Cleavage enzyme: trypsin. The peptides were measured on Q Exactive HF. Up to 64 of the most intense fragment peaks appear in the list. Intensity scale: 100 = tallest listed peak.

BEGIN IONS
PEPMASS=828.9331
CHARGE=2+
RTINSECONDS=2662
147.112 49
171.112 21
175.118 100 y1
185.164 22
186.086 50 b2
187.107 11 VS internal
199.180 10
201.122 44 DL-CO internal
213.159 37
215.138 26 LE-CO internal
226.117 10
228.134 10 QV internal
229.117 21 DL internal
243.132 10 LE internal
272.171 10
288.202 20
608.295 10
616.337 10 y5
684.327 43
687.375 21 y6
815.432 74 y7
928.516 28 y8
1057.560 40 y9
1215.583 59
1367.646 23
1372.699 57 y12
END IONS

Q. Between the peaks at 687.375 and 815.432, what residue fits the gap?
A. Peak-to-peak difference 128.057; matches glutamine (Q), residue mass 128.059.

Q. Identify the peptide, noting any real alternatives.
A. GQVSDLEIQAAEIQR
Probability: 99%

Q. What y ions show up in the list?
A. y1, y5, y6, y7, y8, y9 and y12.

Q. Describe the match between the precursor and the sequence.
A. The calculated m/z comes out at 828.9312, for an error of +2.3 ppm.

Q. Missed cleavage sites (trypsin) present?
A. Count: 0.

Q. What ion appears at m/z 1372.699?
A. m/z 1372.699 is assigned as y12, that is, the last 12 residues (SDLEIQAAEIQR), charge 1+.